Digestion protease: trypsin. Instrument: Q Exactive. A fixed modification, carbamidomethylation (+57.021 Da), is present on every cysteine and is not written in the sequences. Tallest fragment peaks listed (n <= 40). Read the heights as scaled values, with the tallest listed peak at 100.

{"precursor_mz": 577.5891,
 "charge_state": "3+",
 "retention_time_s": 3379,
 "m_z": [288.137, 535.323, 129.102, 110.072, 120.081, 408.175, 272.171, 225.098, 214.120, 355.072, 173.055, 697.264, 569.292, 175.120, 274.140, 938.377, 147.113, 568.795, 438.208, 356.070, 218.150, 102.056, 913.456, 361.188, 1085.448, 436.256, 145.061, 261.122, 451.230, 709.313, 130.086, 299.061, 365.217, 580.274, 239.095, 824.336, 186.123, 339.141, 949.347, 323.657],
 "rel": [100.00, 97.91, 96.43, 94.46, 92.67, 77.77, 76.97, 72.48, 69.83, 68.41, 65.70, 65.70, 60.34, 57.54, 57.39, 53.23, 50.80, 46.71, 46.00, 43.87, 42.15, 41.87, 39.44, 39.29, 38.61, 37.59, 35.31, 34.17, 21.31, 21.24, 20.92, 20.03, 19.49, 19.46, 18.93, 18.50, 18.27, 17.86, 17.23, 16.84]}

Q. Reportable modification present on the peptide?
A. None to report.

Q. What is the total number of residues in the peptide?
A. Length: 14 residues.

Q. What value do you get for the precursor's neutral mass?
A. 1729.745 Da, calculated as (m/z − 1.00728) × 3.

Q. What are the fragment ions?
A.
175.12: y1
451.23: y3
580.27: y4
709.31: y5
824.34: y6
938.38: y7
1085.45: y8
225.10: b2
339.14: b3
438.21: b4
288.14: b5(2+)
323.66: b6(2+)
102.06: immonium E
110.07: immonium H
120.08: immonium F

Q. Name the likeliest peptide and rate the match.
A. SHNVHAFNDEEFER (almost certain, 99%)

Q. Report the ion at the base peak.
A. mz=288.137; ion=b5(2+); description=the first 5 residues (SHNVH), charge 2+